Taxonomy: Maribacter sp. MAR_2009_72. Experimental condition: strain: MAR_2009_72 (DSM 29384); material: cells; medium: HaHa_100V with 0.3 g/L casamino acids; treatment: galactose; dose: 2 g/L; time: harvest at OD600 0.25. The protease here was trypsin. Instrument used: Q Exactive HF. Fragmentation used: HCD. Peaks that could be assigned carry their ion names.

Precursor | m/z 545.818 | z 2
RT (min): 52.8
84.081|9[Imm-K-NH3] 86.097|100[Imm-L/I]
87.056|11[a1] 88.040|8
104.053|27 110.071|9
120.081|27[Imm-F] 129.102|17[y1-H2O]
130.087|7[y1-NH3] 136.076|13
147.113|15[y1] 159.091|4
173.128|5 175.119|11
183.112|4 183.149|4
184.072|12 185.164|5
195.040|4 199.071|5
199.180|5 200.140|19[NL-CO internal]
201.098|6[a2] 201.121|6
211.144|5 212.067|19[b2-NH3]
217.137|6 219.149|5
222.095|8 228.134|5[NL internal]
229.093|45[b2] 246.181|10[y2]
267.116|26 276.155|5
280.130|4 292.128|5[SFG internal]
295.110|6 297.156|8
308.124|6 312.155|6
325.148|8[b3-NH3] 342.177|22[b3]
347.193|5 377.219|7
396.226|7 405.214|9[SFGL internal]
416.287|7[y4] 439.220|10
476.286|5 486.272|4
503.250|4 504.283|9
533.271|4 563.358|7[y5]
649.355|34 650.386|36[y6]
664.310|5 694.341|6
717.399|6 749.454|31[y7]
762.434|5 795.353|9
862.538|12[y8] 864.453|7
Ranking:
1. NNLVSFGLVK	very high
Modifications: none | Molecular formula: C50H83N13O14 | Backbone bonds with an ion: 7 of 9 | Order not shown by the fragments: G7-L8